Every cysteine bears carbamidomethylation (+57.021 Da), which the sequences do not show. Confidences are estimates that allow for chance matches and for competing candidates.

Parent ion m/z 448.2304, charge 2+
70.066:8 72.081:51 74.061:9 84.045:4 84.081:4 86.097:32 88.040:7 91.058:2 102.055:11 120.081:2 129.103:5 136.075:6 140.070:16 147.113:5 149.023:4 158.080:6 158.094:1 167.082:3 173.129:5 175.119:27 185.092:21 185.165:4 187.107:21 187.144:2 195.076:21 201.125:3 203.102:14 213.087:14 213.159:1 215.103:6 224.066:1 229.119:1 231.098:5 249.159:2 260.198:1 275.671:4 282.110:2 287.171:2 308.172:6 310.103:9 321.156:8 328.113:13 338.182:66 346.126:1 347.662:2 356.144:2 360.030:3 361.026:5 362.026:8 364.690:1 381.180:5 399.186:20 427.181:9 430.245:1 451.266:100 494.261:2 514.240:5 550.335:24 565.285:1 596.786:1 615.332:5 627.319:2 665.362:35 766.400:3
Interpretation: ETDVIYR [very high]
Modified residues: none
Formula: C39H62N10O14
Calculated monoisotopic mass: 894.4447 Da
Bonds covered: 5 of 6
What each peak is:
70.066 8 n/a
72.081 51 V immonium
74.061 9 T immonium
84.045 4 E-18 immonium
84.081 4 n/a
86.097 32 L/I immonium
88.040 7 D immonium
91.058 2 n/a
102.055 11 a_1
120.081 2 n/a
129.103 5 n/a
136.075 6 Y immonium
140.070 16 n/a
147.113 5 n/a
149.023 4 n/a
158.080 6 n/a
158.094 1 y_1-17
167.082 3 n/a
173.129 5 n/a
175.119 27 y_1
185.092 21 n/a
185.165 4 int. VI-28
187.107 21 int. DV-28
187.144 2 n/a
195.076 21 n/a
201.125 3 n/a
203.102 14 a_2
213.087 14 b_2-18
213.159 1 int. VI
215.103 6 int. DV
224.066 1 n/a
229.119 1 n/a
231.098 5 b_2
249.159 2 n/a
260.198 1 n/a
275.671 4 y_4(2+)
282.110 2 n/a
287.171 2 n/a
308.172 6 n/a
310.103 9 n/a
321.156 8 y_2-17
328.113 13 b_3-18
338.182 66 y_2
346.126 1 b_3
347.662 2 n/a
356.144 2 n/a
360.030 3 n/a
361.026 5 n/a
362.026 8 n/a
364.690 1 n/a
381.180 5 n/a
399.186 20 n/a
427.181 9 b_4-18
430.245 1 n/a
451.266 100 y_3
494.261 2 n/a
514.240 5 n/a
550.335 24 y_4
565.285 1 n/a
596.786 1 n/a
615.332 5 n/a
627.319 2 n/a
665.362 35 y_5
766.400 3 n/a

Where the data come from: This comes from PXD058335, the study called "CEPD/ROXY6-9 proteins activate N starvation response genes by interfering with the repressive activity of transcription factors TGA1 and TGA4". The sample analysed here came from Arabidopsis thaliana. Proximity labeling (TurboID) was used to identify proteins near the glutaredoxin-like protein ROXY9/CEPD in Arabidopsis roots, to understand how CEPDs activate nitrogen starvation response genes through TGA1/TGA4 transcription factors. Roots from UBQ10:HA2-TurboID-ROXY9 lines (cepd quadruple mutant background) and a UBQ10:HA2-TurboID control line, grown under full-nutrition or full-to-low nitrogen transfer regimes, were biotin-labeled in 4 independent experiments. Experimental condition: strain: Col-0; material: root; treatment: biotin 150 µM, 1 h; extract: streptavidin pull-down of biotinylated proteins. The digestion used trypsin. Acquired on Q Exactive HF. The software merged each recognised isotope cluster into one peak at charge 1.